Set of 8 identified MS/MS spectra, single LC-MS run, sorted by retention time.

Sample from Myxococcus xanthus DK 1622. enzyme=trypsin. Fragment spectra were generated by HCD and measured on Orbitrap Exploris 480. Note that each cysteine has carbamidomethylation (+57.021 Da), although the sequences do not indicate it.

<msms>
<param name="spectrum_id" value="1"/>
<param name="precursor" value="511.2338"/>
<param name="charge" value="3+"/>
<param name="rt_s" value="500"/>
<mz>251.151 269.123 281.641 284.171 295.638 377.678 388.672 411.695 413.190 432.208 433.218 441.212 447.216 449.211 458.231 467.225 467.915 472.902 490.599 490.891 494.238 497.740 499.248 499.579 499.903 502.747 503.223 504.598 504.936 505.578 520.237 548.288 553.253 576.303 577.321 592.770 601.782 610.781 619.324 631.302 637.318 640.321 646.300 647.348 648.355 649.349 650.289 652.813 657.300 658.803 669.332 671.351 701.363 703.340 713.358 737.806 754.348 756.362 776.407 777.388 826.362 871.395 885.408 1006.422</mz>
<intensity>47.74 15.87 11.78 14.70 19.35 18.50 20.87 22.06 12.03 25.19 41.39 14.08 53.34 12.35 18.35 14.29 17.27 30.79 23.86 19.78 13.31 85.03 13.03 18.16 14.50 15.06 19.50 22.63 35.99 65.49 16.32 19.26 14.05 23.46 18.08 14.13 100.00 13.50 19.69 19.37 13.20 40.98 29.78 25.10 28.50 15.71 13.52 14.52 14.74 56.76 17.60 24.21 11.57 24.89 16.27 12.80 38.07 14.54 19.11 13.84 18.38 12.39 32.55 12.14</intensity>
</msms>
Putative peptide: HISDHADSPNPGER
Match confidence: 0.90
Cleavages seen: 6 of 13
From protein: Putative endonuclease Z1 domain-containing protein (MXAN_3602, Q1D6D3)
Measured neutral mass: 1530.680 Da
Explained peaks: 458.231 y4 | 669.332 y6 | 756.362 y7 | 871.395 y8 | 251.151 b2 | 295.638 b5++ | 388.672 b7++ | 441.212 y4-NH3

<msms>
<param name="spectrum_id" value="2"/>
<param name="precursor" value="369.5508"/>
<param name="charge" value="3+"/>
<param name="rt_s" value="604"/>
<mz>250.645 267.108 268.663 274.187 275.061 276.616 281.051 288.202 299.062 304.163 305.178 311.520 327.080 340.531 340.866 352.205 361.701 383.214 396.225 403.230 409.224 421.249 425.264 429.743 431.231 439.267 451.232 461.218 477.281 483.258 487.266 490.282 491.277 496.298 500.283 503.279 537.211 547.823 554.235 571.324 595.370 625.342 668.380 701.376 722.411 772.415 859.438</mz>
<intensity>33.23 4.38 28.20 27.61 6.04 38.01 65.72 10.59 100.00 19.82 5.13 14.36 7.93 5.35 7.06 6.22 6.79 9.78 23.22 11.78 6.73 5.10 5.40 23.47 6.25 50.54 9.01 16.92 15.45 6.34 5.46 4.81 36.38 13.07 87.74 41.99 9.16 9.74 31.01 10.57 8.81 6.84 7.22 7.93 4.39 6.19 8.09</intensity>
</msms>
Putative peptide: AKAPAPAPEVR
Match confidence: 0.90
Cleavages seen: 5 of 10
From protein: Uncharacterized protein (MXAN_3701, Q1D636)
Measured neutral mass: 1105.631 Da
Explained peaks: 274.187 y2 | 403.230 y3 | 500.283 y4 | 250.645 y4++ | 571.324 y5 | 439.267 b5 | 268.663 b6++ | 483.258 y4-NH3

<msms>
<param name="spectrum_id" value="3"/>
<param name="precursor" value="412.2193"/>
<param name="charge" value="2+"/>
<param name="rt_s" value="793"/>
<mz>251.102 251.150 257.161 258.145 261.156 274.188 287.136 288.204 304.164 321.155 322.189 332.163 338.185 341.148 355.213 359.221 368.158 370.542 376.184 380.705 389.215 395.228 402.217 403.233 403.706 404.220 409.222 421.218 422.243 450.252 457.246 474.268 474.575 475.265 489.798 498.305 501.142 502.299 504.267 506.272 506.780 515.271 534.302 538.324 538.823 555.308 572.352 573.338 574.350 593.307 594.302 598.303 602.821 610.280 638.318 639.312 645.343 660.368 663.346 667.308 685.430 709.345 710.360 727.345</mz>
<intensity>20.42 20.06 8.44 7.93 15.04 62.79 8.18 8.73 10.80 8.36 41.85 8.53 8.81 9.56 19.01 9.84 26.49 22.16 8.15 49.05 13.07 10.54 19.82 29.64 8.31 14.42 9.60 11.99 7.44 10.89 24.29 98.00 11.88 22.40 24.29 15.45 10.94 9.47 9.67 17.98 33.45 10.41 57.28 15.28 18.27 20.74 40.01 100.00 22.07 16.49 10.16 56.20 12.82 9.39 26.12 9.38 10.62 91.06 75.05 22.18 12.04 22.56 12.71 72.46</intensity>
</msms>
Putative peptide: YSVAVER
Match confidence: 0.98
Cleavages seen: 5 of 6
From protein: Efflux ABC transporter, permease/ATP-binding protein (MXAN_1097, Q1DDB6)
Measured neutral mass: 822.424 Da
Explained peaks: 304.164 y2 | 403.233 y3 | 474.268 y4 | 573.338 y5 | 660.368 y6 | 251.102 b2 | 287.136 y2-NH3 | 457.246 y4-NH3 | 332.163 b3-H2O | 403.706 precursor-NH3++ | 258.145 int(SVA)

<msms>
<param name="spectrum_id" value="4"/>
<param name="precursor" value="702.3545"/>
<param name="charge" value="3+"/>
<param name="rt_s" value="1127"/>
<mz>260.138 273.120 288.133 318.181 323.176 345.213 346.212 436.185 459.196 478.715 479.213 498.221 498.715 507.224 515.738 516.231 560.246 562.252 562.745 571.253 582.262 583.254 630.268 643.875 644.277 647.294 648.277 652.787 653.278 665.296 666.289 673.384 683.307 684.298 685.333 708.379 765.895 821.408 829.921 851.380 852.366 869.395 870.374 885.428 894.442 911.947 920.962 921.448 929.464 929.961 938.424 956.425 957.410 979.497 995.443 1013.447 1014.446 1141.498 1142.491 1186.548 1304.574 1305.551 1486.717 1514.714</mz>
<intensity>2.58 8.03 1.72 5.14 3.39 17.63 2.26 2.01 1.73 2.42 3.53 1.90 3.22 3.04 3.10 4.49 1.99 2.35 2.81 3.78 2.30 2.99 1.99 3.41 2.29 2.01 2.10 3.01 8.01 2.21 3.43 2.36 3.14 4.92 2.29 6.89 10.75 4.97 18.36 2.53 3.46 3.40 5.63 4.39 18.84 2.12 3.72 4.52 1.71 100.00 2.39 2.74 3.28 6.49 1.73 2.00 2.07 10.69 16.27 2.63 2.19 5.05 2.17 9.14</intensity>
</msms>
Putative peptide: FVAEQDESLRQETGGLPTK
Match confidence: 0.99
Cleavages seen: 8 of 18
From protein: Helicase HerA central domain-containing protein (MXAN_1591, Q1DBY0)
Measured neutral mass: 2104.042 Da
Explained peaks: 345.213 y3 | 673.384 y7 | 708.379 y13++ | 765.895 y14++ | 829.921 y15++ | 894.442 y16++ | 929.961 y17++ | 979.497 y18++ | 318.181 b3 | 821.408 y15-NH3++ | 920.962 y17-H2O++ | 921.448 y17-NH3++

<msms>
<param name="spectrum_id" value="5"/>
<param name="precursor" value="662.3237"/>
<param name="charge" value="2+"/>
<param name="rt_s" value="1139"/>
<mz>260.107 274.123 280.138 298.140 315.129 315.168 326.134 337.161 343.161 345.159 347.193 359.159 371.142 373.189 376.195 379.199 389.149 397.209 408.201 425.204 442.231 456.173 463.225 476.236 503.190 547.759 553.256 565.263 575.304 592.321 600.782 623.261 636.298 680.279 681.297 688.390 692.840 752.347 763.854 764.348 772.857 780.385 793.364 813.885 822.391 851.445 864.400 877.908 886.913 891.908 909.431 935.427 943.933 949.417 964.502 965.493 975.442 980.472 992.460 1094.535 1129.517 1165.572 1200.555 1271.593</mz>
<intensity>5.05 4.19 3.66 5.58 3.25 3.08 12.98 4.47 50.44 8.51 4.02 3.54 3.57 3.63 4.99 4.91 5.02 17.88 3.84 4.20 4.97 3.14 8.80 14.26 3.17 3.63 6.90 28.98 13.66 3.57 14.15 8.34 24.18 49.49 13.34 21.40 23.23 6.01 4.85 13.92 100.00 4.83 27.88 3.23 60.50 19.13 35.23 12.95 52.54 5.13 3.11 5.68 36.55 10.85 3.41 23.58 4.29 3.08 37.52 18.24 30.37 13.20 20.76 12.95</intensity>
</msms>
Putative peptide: SAAENYLVEEAK
Match confidence: 0.90
Cleavages seen: 8 of 11
From protein: Transcription termination/antitermination protein NusA (nusA, Q1DAM8)
Measured neutral mass: 1322.633 Da
Explained peaks: 347.193 y3 | 476.236 y4 | 575.304 y5 | 688.390 y6 | 851.445 y7 | 965.493 y8 | 1094.535 y9 | 1165.572 y10 | 359.159 b4 | 456.173 b5-NH3
Probably mixed in: VNEVCLAAHQALGCSGGSR (3+), giving 343.161 b3 | 376.195 y4 | 442.231 b4 | 463.225 y5 | 623.261 y6 | 680.279 y7 | 793.364 y8 | 864.400 y9 | 992.460 y10 | 1129.517 y11 | 1200.555 y12 | 1271.593 y13

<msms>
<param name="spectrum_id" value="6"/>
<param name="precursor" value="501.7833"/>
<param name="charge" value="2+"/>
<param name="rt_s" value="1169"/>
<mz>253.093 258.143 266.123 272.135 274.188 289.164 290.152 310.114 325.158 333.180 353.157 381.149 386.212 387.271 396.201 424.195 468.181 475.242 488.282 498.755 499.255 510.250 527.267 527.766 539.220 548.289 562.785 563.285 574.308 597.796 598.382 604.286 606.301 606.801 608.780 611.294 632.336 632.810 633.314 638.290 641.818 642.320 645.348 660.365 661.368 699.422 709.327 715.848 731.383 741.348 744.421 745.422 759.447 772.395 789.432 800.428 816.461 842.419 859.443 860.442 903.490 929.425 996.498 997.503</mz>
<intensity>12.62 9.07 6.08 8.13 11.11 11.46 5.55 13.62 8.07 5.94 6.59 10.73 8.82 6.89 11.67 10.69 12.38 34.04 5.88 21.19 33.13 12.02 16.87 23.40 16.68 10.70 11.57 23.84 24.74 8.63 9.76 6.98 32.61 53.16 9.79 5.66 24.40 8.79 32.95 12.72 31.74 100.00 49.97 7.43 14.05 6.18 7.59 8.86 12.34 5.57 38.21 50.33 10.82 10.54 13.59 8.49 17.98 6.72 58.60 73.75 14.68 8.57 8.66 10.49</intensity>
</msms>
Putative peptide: VSALEGLSAR
Match confidence: 0.90
Cleavages seen: 4 of 9
From protein: Zinc-finger domain-containing protein (MXAN_1511, Q1DC60)
Measured neutral mass: 1001.552 Da
Explained peaks: 632.336 y6 | 745.422 y7 | 816.461 y8 | 903.490 y9 | 258.143 b3
Probably mixed in: AFASAGHDVAVWNR (3+), giving 289.164 y2 | 290.152 b3 | 475.242 y3 | 574.308 y4 | 645.348 y5 | 744.421 y6 | 859.443 y7 | 996.498 y8

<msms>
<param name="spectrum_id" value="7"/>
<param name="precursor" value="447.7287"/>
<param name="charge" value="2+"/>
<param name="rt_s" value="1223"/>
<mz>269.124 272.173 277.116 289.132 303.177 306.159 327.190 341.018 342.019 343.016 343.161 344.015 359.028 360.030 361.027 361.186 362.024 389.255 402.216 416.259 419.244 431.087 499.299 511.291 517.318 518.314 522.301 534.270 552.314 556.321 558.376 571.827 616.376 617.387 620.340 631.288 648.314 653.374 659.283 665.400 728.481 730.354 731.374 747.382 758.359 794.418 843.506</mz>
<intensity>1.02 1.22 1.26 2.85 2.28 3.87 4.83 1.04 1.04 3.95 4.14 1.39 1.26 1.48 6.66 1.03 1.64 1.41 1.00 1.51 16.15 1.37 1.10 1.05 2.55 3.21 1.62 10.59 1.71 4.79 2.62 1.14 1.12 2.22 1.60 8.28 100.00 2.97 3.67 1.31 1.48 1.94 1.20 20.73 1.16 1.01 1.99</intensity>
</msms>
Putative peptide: FVNDLMR
Match confidence: 0.99
Cleavages seen: 5 of 6
From protein: Small ribosomal subunit protein uS7 (rpsG, Q1D778)
Measured neutral mass: 893.443 Da
Explained peaks: 306.159 y2 | 419.244 y3 | 534.270 y4 | 648.314 y5 | 747.382 y6 | 361.186 b3 | 289.132 y2-NH3 | 402.216 y3-NH3 | 631.288 y5-NH3 | 730.354 y6-NH3 | 343.161 int(NDL)

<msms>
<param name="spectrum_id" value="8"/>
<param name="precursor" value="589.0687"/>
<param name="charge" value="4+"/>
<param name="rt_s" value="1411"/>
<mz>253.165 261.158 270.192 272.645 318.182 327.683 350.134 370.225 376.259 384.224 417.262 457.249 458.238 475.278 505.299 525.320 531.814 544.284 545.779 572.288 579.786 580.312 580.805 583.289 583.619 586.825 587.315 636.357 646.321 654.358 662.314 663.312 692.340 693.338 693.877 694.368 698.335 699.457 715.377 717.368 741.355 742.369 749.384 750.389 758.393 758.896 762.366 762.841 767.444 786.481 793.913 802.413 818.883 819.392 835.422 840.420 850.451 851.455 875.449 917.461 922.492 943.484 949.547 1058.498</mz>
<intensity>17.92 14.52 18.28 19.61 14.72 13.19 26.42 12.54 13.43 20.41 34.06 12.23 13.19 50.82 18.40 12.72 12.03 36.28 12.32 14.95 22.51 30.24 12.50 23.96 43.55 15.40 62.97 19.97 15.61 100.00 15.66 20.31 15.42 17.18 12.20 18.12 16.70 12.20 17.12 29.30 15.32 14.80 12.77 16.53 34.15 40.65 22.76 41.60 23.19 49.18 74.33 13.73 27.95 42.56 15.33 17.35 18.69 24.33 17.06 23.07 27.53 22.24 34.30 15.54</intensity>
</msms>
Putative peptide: LRPGTELAEDVHLGNFVETKK
Match confidence: 0.99
Cleavages seen: 12 of 20
From protein: Bifunctional protein GlmU (glmU, Q1DCI1)
Measured neutral mass: 2352.246 Da
Explained peaks: 376.259 y3 | 505.299 y4 | 922.492 y8 | 586.825 y10++ | 636.357 y11++ | 693.877 y12++ | 758.393 y13++ | 793.913 y14++ | 850.451 y15++ | 270.192 b2 | 525.320 b5 | 654.358 b6 | 327.683 b6++ | 767.444 b7 | 384.224 b7++ | 875.449 b16++ | 749.384 y13-H2O++ | 253.165 b2-NH3 | 758.896 y13++ iso1